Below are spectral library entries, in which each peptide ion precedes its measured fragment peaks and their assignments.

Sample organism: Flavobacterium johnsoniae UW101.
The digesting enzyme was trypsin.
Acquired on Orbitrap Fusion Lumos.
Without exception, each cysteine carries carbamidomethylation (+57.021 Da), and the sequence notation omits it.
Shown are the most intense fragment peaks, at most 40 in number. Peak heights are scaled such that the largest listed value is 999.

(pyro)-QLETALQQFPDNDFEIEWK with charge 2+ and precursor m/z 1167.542
159.091[72] imm(W)
178.220[63]
185.091[55] PD-CO internal
197.127[66] a2
213.086[246] PD internal
225.122[123] b2
242.149[98] LQ internal
257.123[122] QQ internal
288.169[58]
327.128[106] PDN internal
333.191[269] y2
354.164[151] b3
404.191[55] QQF internal
419.190[177]
427.217[57] a4
437.201[975] b4-H2O
442.155[337] PDND internal
444.223[153] y3-H2O
455.211[393] b4
462.233[104] y3
480.243[71]
508.238[999] b5-H2O
526.248[399] b5
544.201[71]
561.227[85]
575.317[143] y4
589.224[139] PDNDF internal
639.331[103] b6
700.253[68]
701.238[130]
718.265[262] PDNDFE internal
831.347[123]
851.428[81] y6
895.443[74] b8
960.393[88]
1042.514[54] b9
1080.485[81] y8
1292.572[396] y10
1439.643[154] y11
1458.920[56]
Estimated probability: 0.99

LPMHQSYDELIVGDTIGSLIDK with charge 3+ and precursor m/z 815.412
178.209[122]
185.164[85]
215.552[77]
240.133[118]
243.133[79] EL internal
262.138[212] y2
359.152[79]
371.228[90] IGSL internal
375.222[143] y3
430.171[109]
488.304[85] y4
513.230[84]
537.237[165]
542.227[80] b9-H2O 2+
551.234[413] b9 2+
575.336[101] y5
593.779[109]
607.300[139] b5
632.358[424] y6
745.440[145] y7
760.287[103]
798.406[100]
846.489[140] y8
859.329[124]
939.383[84]
961.513[140] y9
972.420[265] b8
988.378[169]
1000.528[79] y10-H2O
1018.535[632] y10
1079.677[80]
1099.596[86] y11-H2O
1101.460[999] b9
1117.601[277] y11
1187.551[125]
1205.112[85]
1214.545[709] b10
1327.625[142] b11
1499.138[77]
1783.262[83]
Estimated probability: 0.99